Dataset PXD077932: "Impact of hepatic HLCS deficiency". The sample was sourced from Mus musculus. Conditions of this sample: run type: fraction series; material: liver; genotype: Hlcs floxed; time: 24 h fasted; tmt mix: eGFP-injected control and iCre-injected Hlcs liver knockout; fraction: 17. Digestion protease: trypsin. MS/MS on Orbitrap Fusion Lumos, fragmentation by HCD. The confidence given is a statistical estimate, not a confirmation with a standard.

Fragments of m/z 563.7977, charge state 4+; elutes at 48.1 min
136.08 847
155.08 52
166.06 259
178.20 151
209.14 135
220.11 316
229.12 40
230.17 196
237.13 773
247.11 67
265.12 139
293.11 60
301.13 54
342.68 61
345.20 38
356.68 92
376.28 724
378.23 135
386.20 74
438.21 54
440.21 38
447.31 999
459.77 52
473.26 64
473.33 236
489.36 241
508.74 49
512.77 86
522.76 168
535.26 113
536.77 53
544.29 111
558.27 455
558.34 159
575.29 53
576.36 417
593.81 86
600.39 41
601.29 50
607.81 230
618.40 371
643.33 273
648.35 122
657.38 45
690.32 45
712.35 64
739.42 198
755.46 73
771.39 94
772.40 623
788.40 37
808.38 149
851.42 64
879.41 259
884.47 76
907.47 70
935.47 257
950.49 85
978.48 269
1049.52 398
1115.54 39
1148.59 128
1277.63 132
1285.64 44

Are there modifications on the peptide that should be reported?
Yes, it is modified: carbamidomethylation on C9 and a TMT 6/10/11-plex tag on K18.

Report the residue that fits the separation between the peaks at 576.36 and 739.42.
The match is tyrosine (Y): gap 163.06, residue mass 163.06.

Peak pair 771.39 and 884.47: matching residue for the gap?
For a gap of 113.08, the match is leucine or isoleucine (L/I), with residue mass 113.08.

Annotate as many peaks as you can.
y1 +K(+229.16) at 376.28; y2 +A at 447.31; y3 +E at 576.36; y4 +Y at 739.42; b2 +VH at 237.13; b5 +PNS at 535.26; b7 +VH at 771.39; b7++ at 386.20; b8 +I at 884.47; b9++ +C(+57.02) at 522.76; b10 +A at 1115.54; b10++ at 558.27; b11++ +V at 607.81; b12 +A at 1285.64; b12++ at 643.33; y3-H2O at 558.34; a2 at 209.14; internal-VE at 229.12; internal-EY-CO at 265.12; internal-EY at 293.11; internal-NSVH at 438.21; internal-PNSVHI at 648.35; immonium Y at 136.08; tag ion at 230.17

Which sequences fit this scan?
VHPNSVHIC(+57.02)AVAVEYEAK(+229.16)
Probability: 0.99

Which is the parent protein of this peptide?
NADPH--cytochrome P450 reductase (Por, P37040), residues 464 to 481.

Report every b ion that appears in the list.
b2, b5, b7, b8, b9, b10, b11 and b12.

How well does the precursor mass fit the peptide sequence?
The error is -0.2 ppm relative to the theoretical m/z of 563.7978.